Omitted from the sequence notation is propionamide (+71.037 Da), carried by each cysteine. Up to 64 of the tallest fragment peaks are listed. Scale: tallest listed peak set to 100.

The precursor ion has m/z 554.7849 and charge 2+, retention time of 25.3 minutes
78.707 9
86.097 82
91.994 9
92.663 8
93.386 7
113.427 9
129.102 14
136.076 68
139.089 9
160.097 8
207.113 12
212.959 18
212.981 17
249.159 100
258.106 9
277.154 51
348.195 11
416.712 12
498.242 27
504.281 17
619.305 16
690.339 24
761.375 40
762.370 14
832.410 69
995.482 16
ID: IYAAADNKDK
Chance of being right: 99%
Could also be: none
Modifications: none
Elemental formula: C48H77N13O17
Explained intensity: 82%
Cleavage: one end was not made by the enzyme
Stretches of unproven order: N7-K10
Fragment matches:
78.707 9 none
86.097 82 immonium L/I
91.994 9 none
92.663 8 none
93.386 7 none
113.427 9 none
129.102 14 y1-H2O
136.076 68 immonium Y
139.089 9 none
160.097 8 none
207.113 12 none
212.959 18 none
212.981 17 none
249.159 100 a2
258.106 9 internal-AAD
277.154 51 b2
348.195 11 b3
416.712 12 y8^2
498.242 27 y9^2
504.281 17 y4
619.305 16 y5
690.339 24 y6
761.375 40 y7
762.370 14 none
832.410 69 y8
995.482 16 y9

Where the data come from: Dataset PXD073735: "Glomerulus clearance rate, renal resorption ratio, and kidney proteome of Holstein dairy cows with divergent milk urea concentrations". The sample originates from Bos taurus. Experimental condition: strain: German Holstein; material: kidney cortex and medulla; medium: total mixed ration, 15% crude protein. Protease for the digest: trypsin. The mass spectrometer was Q Exactive HF.